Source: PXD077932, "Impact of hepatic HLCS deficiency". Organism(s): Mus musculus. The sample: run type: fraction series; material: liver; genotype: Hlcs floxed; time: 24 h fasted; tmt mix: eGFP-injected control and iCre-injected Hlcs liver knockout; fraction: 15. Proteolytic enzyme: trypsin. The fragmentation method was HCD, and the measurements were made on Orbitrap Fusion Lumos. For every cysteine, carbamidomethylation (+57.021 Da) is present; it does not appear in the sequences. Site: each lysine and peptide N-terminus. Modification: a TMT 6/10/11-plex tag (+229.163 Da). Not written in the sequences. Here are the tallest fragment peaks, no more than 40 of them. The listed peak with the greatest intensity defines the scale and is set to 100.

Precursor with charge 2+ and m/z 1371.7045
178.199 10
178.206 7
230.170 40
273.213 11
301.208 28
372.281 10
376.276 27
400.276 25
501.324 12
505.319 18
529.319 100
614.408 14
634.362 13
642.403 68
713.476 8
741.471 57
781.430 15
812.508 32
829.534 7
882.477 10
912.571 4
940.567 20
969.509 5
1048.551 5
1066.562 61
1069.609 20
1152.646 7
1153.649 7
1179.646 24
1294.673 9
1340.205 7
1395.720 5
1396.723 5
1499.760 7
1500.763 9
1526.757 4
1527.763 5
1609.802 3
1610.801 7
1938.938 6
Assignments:
| m/z | ion |
|---|---|
| 376.276 | y1 |
| 505.319 | y2 |
| 634.362 | y3 |
| 781.430 | y4 |
| 882.477 | y5 |
| 969.509 | y6 |
| 1066.562 | y7 |
| 1179.646 | y8 |
| 1294.673 | y9 |
| 1395.720 | y10 |
| 1526.757 | y11 |
| 301.208 | b1 |
| 400.276 | b2 |
| 529.319 | b3 |
| 642.403 | b4 |
| 741.471 | b5 |
| 812.508 | b6 |
| 940.567 | b7 |
| 1069.609 | b8 |
| 1048.551 | y7-H2O |
| 1609.802 | y12-CH4SO |
| 1152.646 | b9-CH4SO |
| 1499.760 | b12-CH4SO |
| 273.213 | a1 |
| 372.281 | a2 |
| 501.324 | a3 |
| 614.408 | a4 |
| 713.476 | a5 |
| 912.571 | a7 |
| 230.170 | whole tag |
| 1153.649 | b9-CH4SO iso1 |
| 1396.723 | y10 iso1 |
| 1500.763 | b12-CH4SO iso1 |
| 1527.763 | y11 iso1 |
Leading candidate: AVEIVAQEM[Oxidation]MTDLPSTFEEK (95%) / AVEIVAQEMM[Oxidation]TDLPSTFEEK (5%)
The fragments leave the site open.
Mods: oxidation on M9
Elemental formula: C114[13C]8H198N24[15N]2O40S2
Monoisotopic mass: 2741.3909 Da
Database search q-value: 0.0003
From protein: Sterol carrier protein 2 (Scp2, P32020)
Species: Mus musculus
Neutral mass: 2741.394 Da